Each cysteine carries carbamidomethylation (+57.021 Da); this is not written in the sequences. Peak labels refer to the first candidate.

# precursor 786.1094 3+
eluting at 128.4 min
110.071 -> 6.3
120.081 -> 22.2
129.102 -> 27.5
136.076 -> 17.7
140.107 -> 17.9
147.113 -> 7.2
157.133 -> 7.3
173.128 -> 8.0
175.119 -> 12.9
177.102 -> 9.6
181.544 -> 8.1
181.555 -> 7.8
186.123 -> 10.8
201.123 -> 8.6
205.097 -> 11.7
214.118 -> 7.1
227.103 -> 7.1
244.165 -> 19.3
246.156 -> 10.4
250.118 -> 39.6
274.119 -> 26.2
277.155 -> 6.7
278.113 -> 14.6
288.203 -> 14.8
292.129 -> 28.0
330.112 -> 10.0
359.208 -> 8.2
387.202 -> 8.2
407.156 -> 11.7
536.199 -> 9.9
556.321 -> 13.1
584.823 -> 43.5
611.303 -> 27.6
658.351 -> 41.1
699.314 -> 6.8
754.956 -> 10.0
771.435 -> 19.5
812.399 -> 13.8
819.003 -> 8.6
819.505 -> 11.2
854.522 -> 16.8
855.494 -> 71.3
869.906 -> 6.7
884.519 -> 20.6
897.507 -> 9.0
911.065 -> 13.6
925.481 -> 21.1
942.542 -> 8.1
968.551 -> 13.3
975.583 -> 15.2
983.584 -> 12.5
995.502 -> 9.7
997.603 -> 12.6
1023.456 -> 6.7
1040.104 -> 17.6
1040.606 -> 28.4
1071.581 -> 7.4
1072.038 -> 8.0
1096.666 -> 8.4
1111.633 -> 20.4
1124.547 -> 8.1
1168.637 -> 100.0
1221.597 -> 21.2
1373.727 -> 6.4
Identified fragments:
- 175.12: y1+
- 288.20: y2+
- 855.49: y7+
- 983.58: y8+
- 1096.67: y9+
- 754.96: y12++
- 819.00: y13++
- 854.52: y14++
- 911.07: y15++
- 975.58: y16++
- 1040.10: y17++
- 278.11: b2+
- 407.16: b3+
- 536.20: b4+
- 1373.73: b11+
- 250.12: a2+
- 136.08: Y immonium
- 819.51: y13++ iso1
- 1040.61: y17++ iso1
Candidate: NYEEIAKVEK[Propionyl]LKPLEVELR 0.80 or NYEEIAK[Propionyl]VEKLKPLEVELR 0.05
Same sequence; the site is what is uncertain.
From protein: Transmembrane emp24 domain-containing protein 10 (TMED10, P49755)
Position in protein: 134-152
Taxon: Homo sapiens
Measured neutral mass: 2355.306 Da

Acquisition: The study's record names Escherichia coli and Homo sapiens. Experimental condition: strain: A549; material: cells; treatment: 4% formaldehyde fixation; dose: 1 mM labeling reagent; time: 30 min labeling; medium: Ham's F-12K with 10% FBS. Protein digestion was performed with trypsin. Precursors were fragmented using HCD; instrument: Orbitrap Eclipse.